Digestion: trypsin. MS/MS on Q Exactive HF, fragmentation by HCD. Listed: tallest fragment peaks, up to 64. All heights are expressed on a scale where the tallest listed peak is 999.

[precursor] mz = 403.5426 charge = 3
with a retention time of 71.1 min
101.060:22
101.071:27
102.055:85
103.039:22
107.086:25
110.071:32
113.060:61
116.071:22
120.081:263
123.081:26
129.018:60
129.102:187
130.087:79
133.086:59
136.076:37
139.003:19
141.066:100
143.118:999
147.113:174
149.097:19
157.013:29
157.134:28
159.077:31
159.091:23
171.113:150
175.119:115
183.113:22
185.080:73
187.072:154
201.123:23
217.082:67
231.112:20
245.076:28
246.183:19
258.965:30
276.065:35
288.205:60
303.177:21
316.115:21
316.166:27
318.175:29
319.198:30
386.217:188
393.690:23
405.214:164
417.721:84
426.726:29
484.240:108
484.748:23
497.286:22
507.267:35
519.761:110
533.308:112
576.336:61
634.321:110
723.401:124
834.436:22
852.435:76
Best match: GLADEFEKTAK
Confidence: 0.99
Mods: none | Precursor error: -2.1 ppm | Explained intensity: 64% | Cleavages seen: 7 of 10 | Observed mass: 1207.606 Da | Residues whose order the peaks leave open: G1-L2, E7-K8, T9-A10
Ions assigned:
101.060:22 ?
101.071:27 ?
102.055:85 immonium E
103.039:22 ?
107.086:25 ?
110.071:32 ?
113.060:61 ?
116.071:22 ?
120.081:263 immonium F
123.081:26 ?
129.018:60 ?
129.102:187 y1-H2O
130.087:79 y1-NH3
133.086:59 ?
136.076:37 ?
139.003:19 ?
141.066:100 ?
143.118:999 a2
147.113:174 y1
149.097:19 ?
157.013:29 ?
157.134:28 ?
159.077:31 int AD-CO
159.091:23 ?
171.113:150 b2
175.119:115 ?
183.113:22 ?
185.080:73 ?
187.072:154 int AD
201.123:23 y2-NH3
217.082:67 int DE-CO
231.112:20 ?
245.076:28 int DE
246.183:19 ?
258.965:30 ?
276.065:35 ?
288.205:60 ?
303.177:21 ?
316.115:21 int ADE
316.166:27 ?
318.175:29 ?
319.198:30 y3
386.217:188 ?
393.690:23 ?
405.214:164 int FEK
417.721:84 y7-H2O++
426.726:29 y7++
484.240:108 y8++
484.748:23 ?
497.286:22 ?
507.267:35 ?
519.761:110 y9++
533.308:112 ?
576.336:61 y5
634.321:110 ?
723.401:124 y6
834.436:22 y7-H2O
852.435:76 ?